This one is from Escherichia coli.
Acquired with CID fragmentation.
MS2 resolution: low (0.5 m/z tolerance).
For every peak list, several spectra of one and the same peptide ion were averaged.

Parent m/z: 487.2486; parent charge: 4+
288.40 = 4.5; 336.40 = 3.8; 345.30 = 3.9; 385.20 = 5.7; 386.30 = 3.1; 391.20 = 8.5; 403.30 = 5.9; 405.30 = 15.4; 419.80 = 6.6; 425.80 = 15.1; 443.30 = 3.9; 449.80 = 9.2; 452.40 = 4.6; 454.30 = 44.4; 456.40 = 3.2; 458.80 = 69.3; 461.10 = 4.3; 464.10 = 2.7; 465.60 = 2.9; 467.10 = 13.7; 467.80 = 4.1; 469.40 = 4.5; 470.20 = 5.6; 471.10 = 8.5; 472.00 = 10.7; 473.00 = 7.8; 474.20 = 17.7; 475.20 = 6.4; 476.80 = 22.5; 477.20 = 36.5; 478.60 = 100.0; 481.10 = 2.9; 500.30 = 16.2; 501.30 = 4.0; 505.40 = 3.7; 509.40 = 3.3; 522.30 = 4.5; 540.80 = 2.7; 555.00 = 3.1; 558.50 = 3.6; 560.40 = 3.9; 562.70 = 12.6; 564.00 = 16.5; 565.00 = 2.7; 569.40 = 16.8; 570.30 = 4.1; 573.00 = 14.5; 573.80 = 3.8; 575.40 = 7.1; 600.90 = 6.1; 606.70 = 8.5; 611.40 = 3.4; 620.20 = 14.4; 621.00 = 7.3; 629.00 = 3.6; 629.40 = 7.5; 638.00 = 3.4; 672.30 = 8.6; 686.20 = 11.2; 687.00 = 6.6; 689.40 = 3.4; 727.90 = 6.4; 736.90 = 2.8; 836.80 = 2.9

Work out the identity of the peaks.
{"403.30": "y3", "405.30": "b7++", "425.80": "y11+++", "474.20": "y4", "475.20": "y4 M+1", "500.30": "b4", "501.30": "b4 M+1", "564.00": "b10-H2O++", "569.40": "y10++", "573.00": "b10++", "575.40": "y5", "672.30": "b6", "689.40": "y6"}

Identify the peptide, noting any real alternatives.
DLRDGDHYATLNTAQKK
Confidence: confident

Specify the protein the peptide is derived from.
Oligopeptidase A (prlC, P27298), residues 112 to 128.